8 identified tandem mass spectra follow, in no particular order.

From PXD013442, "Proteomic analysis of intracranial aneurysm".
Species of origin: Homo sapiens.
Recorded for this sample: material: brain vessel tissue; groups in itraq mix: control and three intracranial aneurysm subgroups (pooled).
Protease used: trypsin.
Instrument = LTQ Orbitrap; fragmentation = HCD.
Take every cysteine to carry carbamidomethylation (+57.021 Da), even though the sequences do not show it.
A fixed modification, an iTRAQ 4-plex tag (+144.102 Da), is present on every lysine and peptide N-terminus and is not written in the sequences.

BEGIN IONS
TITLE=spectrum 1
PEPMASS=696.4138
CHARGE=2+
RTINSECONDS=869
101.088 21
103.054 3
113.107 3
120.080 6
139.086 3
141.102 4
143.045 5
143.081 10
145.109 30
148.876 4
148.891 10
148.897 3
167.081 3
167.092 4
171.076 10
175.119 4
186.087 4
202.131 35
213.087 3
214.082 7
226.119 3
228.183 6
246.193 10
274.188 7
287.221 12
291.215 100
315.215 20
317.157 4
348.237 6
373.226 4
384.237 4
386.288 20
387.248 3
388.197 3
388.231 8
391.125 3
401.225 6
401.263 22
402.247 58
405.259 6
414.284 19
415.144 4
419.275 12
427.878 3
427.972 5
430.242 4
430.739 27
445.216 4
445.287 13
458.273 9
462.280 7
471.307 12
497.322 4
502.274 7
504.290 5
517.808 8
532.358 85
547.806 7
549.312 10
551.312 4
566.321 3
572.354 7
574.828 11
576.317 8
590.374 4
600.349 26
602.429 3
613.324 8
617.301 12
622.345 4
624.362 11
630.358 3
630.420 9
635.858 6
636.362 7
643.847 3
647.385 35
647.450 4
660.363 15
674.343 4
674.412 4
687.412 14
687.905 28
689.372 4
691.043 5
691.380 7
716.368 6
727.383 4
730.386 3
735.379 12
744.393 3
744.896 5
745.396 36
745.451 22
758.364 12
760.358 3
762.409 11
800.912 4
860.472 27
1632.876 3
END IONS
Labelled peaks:
291.22 y(1)
419.28 y(2)
532.36 y(3)
647.39 y(4)
762.41 y(5)
517.81 y(6) 2+
574.83 y(7) 2+
630.42 b(3)
745.45 b(4)
373.23 b(4) 2+
860.47 b(5)
430.74 b(5) 2+
551.31 b(7) 2+
274.19 y(1)-NH3
401.26 y(2)-H2O
402.25 y(2)-NH3
630.36 y(4)-NH3
566.32 y(7)-NH3 2+
602.43 a(3)
687.41 precursor-H2O 2+
687.91 precursor-NH3 2+
387.25 internal NK
388.23 internal KD
502.27 internal NKD
617.30 internal NKDD
145.11 cleaved tag
Proposed peptide: VNKDDIQK
Reliability: 0.99
Not ruled out: none close
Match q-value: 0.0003

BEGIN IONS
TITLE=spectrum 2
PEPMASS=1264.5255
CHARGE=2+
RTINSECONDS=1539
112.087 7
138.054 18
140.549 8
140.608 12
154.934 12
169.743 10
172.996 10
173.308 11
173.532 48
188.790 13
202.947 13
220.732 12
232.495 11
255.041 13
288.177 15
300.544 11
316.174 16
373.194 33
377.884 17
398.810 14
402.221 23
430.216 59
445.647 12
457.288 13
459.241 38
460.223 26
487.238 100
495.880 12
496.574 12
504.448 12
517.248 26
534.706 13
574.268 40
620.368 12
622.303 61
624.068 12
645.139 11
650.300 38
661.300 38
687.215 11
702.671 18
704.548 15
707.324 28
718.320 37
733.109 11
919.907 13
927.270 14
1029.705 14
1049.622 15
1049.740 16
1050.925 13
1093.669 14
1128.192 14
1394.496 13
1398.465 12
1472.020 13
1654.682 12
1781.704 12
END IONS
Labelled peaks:
460.22 y(6)
517.25 y(7)
574.27 y(8)
661.30 y(9)
718.32 y(10)
316.17 b(3)
373.19 b(4)
430.22 b(5)
487.24 b(6)
650.30 b(7)
707.32 b(8)
288.18 a(3)
402.22 a(5)
459.24 a(6)
622.30 a(7)
112.09 R-NH3 immonium
Proposed peptide: GGGGGGYGSGGSSYGSGGGSYGSGGGGGGGR
Reliability: 0.90
Not ruled out: none close
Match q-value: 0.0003

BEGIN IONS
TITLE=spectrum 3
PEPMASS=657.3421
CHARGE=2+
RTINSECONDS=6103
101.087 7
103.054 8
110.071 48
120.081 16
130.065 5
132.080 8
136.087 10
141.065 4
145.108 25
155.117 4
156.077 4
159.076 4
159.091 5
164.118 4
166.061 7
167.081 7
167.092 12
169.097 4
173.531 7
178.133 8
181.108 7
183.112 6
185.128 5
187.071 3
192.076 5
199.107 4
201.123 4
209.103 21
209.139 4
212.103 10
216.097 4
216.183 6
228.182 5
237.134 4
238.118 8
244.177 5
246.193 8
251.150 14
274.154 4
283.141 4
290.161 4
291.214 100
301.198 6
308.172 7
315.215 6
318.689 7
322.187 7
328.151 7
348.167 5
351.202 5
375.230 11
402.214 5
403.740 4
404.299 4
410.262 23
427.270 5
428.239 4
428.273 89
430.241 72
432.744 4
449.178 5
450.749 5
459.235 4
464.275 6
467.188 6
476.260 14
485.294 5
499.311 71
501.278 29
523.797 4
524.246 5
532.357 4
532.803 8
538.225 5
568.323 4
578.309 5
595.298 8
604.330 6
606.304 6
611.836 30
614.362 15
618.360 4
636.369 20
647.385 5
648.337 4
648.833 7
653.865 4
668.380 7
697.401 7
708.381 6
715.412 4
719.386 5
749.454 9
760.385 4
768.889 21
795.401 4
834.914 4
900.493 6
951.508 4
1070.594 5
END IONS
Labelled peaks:
595.30 y(4)
708.38 y(5)
274.15 b(1)
402.21 b(2)
459.24 b(3)
606.30 b(4)
719.39 b(5)
578.31 a(4)
648.34 precursor-H2O 2+
648.83 precursor-NH3 2+
120.08 F immonium
159.09 W immonium
Proposed peptide: EQGFLSFWR
Reliability: 0.90
Not ruled out: none close
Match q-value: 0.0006

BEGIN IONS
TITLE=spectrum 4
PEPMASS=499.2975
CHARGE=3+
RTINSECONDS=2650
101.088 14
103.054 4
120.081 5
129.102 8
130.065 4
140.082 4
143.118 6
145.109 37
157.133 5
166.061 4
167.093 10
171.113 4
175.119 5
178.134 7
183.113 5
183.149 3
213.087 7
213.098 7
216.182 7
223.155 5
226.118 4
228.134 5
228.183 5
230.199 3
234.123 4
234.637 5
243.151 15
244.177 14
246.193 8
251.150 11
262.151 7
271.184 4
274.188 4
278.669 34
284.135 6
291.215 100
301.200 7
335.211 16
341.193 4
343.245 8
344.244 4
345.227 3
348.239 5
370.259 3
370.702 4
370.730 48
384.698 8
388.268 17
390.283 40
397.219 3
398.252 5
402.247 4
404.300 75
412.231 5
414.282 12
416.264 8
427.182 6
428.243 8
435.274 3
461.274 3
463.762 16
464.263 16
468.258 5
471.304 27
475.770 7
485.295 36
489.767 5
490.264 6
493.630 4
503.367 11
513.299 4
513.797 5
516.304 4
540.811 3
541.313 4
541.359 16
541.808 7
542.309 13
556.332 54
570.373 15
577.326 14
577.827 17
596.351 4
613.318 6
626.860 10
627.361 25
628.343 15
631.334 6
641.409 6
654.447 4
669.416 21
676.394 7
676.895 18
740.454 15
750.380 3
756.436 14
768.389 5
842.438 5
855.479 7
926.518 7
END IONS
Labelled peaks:
291.22 y(1)
404.30 y(2)
541.36 y(3)
271.18 y(3) 2+
654.45 y(4)
540.81 y(8) 2+
626.86 y(10) 2+
244.18 b(1)
345.23 b(2)
416.26 b(3)
628.34 b(5)
842.44 b(7)
274.19 y(1)-NH3
398.25 b(3)-H2O
216.18 a(1)
388.27 a(3)
427.18 internal PDVD
145.11 cleaved tag
541.31 y(8) 2+ iso1
Proposed peptide: VTAPDVDLHLK
Reliability: 0.99
Not ruled out: none close
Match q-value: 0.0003

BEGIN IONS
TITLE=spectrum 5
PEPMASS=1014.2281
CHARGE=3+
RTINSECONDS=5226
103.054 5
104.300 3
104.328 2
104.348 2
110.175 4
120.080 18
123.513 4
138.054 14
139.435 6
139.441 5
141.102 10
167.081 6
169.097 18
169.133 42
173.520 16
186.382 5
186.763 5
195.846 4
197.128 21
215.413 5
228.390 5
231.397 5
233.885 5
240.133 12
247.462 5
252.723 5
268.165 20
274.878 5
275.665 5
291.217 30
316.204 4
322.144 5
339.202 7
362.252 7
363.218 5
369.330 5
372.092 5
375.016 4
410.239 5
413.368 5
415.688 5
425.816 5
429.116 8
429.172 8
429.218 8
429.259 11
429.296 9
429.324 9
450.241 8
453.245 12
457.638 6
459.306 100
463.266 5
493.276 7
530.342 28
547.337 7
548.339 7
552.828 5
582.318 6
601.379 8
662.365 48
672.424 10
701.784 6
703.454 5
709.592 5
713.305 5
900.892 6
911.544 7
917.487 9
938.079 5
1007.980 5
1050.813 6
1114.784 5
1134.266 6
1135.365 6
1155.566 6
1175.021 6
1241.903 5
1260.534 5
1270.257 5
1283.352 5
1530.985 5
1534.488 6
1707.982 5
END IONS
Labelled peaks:
291.22 y(1)
362.25 y(2)
459.31 y(3)
530.34 y(4)
601.38 y(5)
672.42 y(6)
911.54 y(9)
363.22 b(2)
547.34 b(4)
662.37 b(5)
917.49 b(8)
240.13 internal AAP
268.17 internal APV
339.20 internal AAPV
410.24 internal PVAAA
453.25 internal PAAAAA
120.08 F immonium
Proposed peptide: AFLADPSAFVAAAPVAAATTAAPAAAAAPAK
Reliability: 0.90
Not ruled out: none close
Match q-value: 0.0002

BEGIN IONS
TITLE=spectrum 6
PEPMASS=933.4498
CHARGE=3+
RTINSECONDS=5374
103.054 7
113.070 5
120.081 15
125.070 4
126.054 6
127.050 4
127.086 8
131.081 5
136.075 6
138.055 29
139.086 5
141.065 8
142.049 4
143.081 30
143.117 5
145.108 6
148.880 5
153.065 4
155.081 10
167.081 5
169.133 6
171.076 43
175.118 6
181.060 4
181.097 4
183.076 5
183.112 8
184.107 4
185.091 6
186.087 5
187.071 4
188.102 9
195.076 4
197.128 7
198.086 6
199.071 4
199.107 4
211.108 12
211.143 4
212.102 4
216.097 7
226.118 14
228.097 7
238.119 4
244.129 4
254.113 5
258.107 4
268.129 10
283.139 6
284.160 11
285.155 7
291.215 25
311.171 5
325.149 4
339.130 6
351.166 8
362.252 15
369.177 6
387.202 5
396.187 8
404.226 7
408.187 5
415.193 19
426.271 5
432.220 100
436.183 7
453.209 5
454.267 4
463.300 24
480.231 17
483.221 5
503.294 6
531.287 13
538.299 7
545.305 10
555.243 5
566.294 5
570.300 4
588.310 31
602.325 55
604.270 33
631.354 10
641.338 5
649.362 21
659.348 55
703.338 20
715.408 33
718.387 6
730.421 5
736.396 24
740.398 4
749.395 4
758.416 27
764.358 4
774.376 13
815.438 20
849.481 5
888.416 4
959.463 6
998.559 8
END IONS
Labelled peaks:
291.22 y(1)
362.25 y(2)
463.30 y(3)
649.36 y(5)
736.40 y(6)
849.48 y(7)
604.27 b(5)
703.34 b(6)
774.38 b(7)
888.42 b(8)
959.46 b(9)
631.35 y(5)-H2O
718.39 y(6)-H2O
145.11 cleaved tag
Proposed peptide: AEGSDVANAVLDGADCIM(ox)LSGETAK
Reliability: 0.90
Not ruled out: none close
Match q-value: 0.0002

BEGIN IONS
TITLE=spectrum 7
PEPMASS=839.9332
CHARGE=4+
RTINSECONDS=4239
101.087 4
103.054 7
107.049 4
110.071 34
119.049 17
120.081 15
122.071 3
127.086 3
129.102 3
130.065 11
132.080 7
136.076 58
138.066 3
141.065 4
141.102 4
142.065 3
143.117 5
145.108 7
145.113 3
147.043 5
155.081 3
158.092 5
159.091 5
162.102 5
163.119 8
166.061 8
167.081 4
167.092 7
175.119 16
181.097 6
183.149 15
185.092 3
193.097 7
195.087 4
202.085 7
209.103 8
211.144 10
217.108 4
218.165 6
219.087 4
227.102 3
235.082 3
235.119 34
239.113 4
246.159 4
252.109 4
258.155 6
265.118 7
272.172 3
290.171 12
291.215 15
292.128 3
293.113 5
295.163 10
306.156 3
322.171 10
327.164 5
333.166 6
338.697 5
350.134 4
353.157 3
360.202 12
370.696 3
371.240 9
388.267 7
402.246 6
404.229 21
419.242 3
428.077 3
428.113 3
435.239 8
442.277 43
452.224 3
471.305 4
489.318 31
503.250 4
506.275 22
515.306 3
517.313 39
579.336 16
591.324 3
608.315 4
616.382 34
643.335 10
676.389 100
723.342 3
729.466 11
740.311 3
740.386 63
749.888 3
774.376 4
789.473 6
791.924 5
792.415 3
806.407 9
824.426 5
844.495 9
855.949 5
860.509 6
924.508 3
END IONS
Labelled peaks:
175.12 y(1)
435.24 y(3)
506.28 y(4)
643.34 y(5)
322.17 y(5) 2+
740.39 y(6)
370.70 y(6) 2+
924.51 y(8)
246.16 b(1)
404.23 b(3)
517.31 b(4)
616.38 b(5)
729.47 b(6)
844.50 b(7)
806.41 b(15) 2+
855.95 b(16) 2+
158.09 y(1)-NH3
258.16 y(2)-CH4SO
371.24 y(3)-CH4SO
442.28 y(4)-CH4SO
579.34 y(5)-CH4SO
290.17 y(5)-CH4SO 2+
676.39 y(6)-CH4SO
338.70 y(6)-CH4SO 2+
789.47 y(7)-CH4SO
860.51 y(8)-CH4SO
218.17 a(1)
489.32 a(4)
292.13 internal GYA
306.16 internal PHA
350.13 internal YEG
353.16 internal THN
419.24 internal ALPH
452.22 internal VTHN
503.25 internal PIYE
110.07 H immonium
136.08 Y immonium
145.11 cleaved tag
Proposed peptide: TTGIVLDSGDGVTHNVPIYEGYALPHAIM(ox)R
Reliability: 0.90
Not ruled out: none close
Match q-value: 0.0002

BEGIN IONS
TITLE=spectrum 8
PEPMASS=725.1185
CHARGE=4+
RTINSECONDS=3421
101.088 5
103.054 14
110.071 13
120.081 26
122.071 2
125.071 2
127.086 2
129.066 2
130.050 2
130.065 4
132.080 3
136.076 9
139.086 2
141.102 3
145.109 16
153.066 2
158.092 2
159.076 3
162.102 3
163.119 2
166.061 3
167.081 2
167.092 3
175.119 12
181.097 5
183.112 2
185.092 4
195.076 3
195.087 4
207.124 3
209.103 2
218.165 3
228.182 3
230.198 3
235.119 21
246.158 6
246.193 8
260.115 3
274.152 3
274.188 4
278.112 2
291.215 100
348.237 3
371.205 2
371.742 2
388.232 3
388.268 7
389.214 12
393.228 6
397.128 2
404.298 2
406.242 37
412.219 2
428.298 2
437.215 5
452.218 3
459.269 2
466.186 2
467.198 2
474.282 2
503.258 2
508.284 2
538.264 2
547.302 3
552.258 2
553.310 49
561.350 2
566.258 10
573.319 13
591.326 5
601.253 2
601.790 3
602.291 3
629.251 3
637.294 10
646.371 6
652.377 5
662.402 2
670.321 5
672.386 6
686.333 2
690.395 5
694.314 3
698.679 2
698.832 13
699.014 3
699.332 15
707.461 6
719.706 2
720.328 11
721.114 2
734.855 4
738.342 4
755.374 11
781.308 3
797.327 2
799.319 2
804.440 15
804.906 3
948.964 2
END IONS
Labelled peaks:
175.12 y(1)
389.21 y(3)
452.22 y(8) 2+
552.26 y(10) 2+
601.79 y(11) 2+
670.32 y(12) 2+
698.83 y(13) 2+
755.37 y(14) 2+
804.91 y(15) 2+
698.68 y(20) 3+
246.16 b(1)
393.23 b(2)
591.33 b(4)
690.40 b(5)
804.44 b(6)
158.09 y(1)-NH3
371.21 y(3)-H2O
573.32 b(4)-H2O
672.39 b(5)-H2O
218.17 a(1)
662.40 a(5)
412.22 internal PTVN
437.22 internal HVAE
110.07 H immonium
120.08 F immonium
145.11 cleaved tag
602.29 y(11) 2+ iso1
699.01 y(20) 3+ iso1
699.33 y(13) 2+ iso1
Proposed peptide: TFPTVNPTTGEVIGHVAEGDRADVDR
Reliability: 0.99
Not ruled out: none close
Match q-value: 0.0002